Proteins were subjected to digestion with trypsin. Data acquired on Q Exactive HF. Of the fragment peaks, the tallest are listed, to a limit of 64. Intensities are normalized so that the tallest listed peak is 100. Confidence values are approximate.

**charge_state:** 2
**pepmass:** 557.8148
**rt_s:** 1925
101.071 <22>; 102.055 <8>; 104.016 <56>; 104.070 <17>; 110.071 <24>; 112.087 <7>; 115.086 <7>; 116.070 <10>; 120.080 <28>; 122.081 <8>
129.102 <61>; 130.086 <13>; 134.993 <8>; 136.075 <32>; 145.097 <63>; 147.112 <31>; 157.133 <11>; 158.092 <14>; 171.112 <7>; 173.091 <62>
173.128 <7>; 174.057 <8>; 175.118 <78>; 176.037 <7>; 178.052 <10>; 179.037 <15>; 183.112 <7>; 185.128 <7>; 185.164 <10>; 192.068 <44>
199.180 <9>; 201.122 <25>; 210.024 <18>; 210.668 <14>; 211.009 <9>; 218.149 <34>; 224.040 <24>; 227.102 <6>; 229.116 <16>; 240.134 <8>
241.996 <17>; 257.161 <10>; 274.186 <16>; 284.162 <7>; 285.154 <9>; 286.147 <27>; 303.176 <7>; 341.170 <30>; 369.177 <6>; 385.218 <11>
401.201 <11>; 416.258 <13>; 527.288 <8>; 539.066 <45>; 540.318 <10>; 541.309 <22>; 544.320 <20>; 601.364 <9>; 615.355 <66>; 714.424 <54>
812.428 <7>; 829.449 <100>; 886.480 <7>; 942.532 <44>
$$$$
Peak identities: 829.449 is y7; 175.118 is y1; 615.355 is y5; 145.097 is a2; 173.091 is b2; 714.424 is y6; 942.532 is y8; 286.147 is y2-NH3; 201.122 is ID-CO internal; 101.071 is Imm-Q; 544.320 is y4; 229.116 is ID internal; 158.092 is y1-NH3; 416.258 is y3; 401.201 is b4; 157.133 is AI-CO internal; 527.288 is y4-NH3; 112.087 is Imm-R-NH3; 812.428 is y7-NH3; 171.112 is VA internal; 185.128 is AI internal; 303.176 is y2
Putative peptide: TAIDVAQLQR (firm, 99%)
Modifications: none | Molecular formula: C47H83N15O16 | Error: +0.7 ppm | Explained intensity: 48% | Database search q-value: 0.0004 | Neutral mass: 1113.615 Da | Order taken from the database: T1-A2